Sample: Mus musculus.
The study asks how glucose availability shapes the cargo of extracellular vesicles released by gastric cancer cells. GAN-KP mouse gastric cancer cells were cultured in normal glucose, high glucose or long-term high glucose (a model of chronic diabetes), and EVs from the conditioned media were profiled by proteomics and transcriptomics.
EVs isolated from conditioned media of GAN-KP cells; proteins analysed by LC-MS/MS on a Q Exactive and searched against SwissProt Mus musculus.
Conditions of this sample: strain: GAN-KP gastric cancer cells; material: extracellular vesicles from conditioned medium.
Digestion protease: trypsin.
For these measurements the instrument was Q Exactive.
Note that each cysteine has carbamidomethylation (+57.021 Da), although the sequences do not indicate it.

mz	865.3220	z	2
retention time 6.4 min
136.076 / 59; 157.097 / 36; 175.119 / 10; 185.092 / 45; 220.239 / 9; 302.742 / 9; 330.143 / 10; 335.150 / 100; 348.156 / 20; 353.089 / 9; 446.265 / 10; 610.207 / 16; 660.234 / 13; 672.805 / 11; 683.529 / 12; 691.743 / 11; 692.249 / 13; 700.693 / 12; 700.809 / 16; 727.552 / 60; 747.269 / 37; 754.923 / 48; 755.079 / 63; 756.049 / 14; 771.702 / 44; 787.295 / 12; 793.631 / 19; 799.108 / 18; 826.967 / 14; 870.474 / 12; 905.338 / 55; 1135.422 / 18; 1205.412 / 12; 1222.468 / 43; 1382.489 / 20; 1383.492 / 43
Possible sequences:
1. SPYCSTEGTHCDCR | 99%
Bond coverage: 9 of 13
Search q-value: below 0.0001
Observed mass: 1728.629 Da
Residues the ladder does not order: S1-P2, T6-E7, G8-T9, C11-D12
What each peak is:
136.076 / 59 Y immonium; 157.097 / 36 a2+; 175.119 / 10 y1+; 185.092 / 45 b2+; 220.239 / 9 unassigned; 302.742 / 9 unassigned; 330.143 / 10 b3-H2O+; 335.150 / 100 y2+; 348.156 / 20 b3+; 353.089 / 9 unassigned; 446.265 / 10 unassigned; 610.207 / 16 y4+; 660.234 / 13 unassigned; 672.805 / 11 unassigned; 683.529 / 12 unassigned; 691.743 / 11 y11++; 692.249 / 13 y11++ isotope; 700.693 / 12 unassigned; 700.809 / 16 unassigned; 727.552 / 60 unassigned; 747.269 / 37 y5+; 754.923 / 48 unassigned; 755.079 / 63 unassigned; 756.049 / 14 unassigned; 771.702 / 44 unassigned; 787.295 / 12 unassigned; 793.631 / 19 unassigned; 799.108 / 18 unassigned; 826.967 / 14 unassigned; 870.474 / 12 unassigned; 905.338 / 55 y7+; 1135.422 / 18 y9+; 1205.412 / 12 unassigned; 1222.468 / 43 y10+; 1382.489 / 20 y11+; 1383.492 / 43 unassigned